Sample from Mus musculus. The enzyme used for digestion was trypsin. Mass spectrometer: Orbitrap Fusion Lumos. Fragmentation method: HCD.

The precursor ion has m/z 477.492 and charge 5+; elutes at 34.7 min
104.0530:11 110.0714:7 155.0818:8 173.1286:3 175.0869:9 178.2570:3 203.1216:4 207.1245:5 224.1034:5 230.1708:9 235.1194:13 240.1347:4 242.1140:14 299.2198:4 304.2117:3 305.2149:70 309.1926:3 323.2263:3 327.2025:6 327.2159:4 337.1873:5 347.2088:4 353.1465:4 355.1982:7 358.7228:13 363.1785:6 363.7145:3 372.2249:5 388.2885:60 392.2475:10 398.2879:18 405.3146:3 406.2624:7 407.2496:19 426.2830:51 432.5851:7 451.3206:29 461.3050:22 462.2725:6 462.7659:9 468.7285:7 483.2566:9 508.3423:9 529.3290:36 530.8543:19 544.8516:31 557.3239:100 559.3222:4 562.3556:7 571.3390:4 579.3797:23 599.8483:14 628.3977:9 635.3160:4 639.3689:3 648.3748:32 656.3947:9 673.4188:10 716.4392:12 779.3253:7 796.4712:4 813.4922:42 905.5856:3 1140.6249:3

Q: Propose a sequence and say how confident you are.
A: RGLVMVK(tmtpro)PGSIQPHQK(tmtpro) - 99%

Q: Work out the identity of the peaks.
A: immonium M at 104.0530; immonium H at 110.0714; internal-PG at 155.0818; internal-PH-CO at 207.1245; internal-PGS-H2O at 224.1034; internal-PH at 235.1194; internal-PGS at 242.1140; a3 at 299.2198; tag ion at 305.2149; b3 at 327.2159; internal-PGSI at 355.1982; y3^2+ at 358.7228; internal-QPH at 363.1785; a4 at 398.2879; y4^2+ at 407.2496; b4 at 426.2830; y9^3+ at 432.5851; y1 at 451.3206; y5-NH3^2+ at 462.7659; internal-PGSIQ at 483.2566; a5 at 529.3290; b7^2+ at 544.8516; b5 at 557.3239; y2-NH3 at 562.3556; y7^2+ at 571.3390; y2 at 579.3797; y8^2+ at 599.8483; a6 at 628.3977; b6-NH3 at 639.3689; y9^2+ at 648.3748; b6 at 656.3947; y3 at 716.4392; y4-NH3 at 796.4712; y4 at 813.4922

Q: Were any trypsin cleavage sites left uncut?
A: 1 missed, following R1.

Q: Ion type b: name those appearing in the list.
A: b3, b4, b5, b6 and b7.

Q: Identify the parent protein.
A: Elongation factor Tu, mitochondrial (Tufm, Q8BFR5), residues 336 to 351.

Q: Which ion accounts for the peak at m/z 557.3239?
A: mz=557.3239; ion=b5; description=the first 5 residues (RGLVM), charge 1+